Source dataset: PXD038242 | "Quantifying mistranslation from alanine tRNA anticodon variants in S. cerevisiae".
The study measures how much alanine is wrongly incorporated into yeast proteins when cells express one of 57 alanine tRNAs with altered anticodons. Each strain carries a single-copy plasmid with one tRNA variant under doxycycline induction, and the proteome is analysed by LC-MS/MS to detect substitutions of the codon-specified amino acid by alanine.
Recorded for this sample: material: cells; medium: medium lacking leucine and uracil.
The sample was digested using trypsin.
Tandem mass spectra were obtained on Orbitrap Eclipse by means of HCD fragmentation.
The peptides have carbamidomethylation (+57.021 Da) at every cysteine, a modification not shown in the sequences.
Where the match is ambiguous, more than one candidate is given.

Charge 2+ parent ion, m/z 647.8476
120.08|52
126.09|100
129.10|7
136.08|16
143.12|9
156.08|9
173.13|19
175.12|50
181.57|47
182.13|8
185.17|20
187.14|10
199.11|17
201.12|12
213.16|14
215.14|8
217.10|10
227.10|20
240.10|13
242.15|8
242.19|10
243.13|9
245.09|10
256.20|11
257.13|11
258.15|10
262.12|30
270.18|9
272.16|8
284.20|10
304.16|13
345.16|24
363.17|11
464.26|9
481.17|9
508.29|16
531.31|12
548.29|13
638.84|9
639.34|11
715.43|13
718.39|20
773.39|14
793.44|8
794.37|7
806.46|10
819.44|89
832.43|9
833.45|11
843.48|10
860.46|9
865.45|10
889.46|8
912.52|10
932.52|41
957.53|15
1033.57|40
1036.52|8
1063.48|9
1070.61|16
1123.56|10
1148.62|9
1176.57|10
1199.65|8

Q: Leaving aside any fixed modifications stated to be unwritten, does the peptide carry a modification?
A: Yes, it carries acetylation on K6.

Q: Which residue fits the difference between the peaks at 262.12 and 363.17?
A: The observed gap, 101.05, agrees with the residue mass of threonine (T), 101.05.

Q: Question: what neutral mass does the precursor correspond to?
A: Neutral mass: 1293.681 Da; formula: (m/z − 1.00728) × 2.

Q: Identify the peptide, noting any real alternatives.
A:
- FNTITK(+42.01)MLER | 0.99

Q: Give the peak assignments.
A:
120.08	imm F
126.09	imm K(ac)-NH3
143.12	imm K(ac)
175.12	y(1)
245.09	b(2)-NH3
262.12	b(2)
304.16	y(2)
345.16	b(3)-H2O
363.17	b(3)
508.29	y(8)-H2O++
548.29	y(4)
638.84	precursor-H2O++
639.34	precursor-H2O++ M+1
718.39	y(5)
819.44	y(6)
932.52	y(7)
1033.57	y(8)

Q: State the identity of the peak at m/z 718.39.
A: Peak m/z 718.39 -> y(5): the last 5 residues (KMLER), charge 1+.

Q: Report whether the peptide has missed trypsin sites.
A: There are none.

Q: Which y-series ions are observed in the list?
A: y1, y2, y4, y5, y6, y7 and y8.

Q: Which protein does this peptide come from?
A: Bifunctional protein RIB2 (RIB2, Q12362), residues 189 to 198.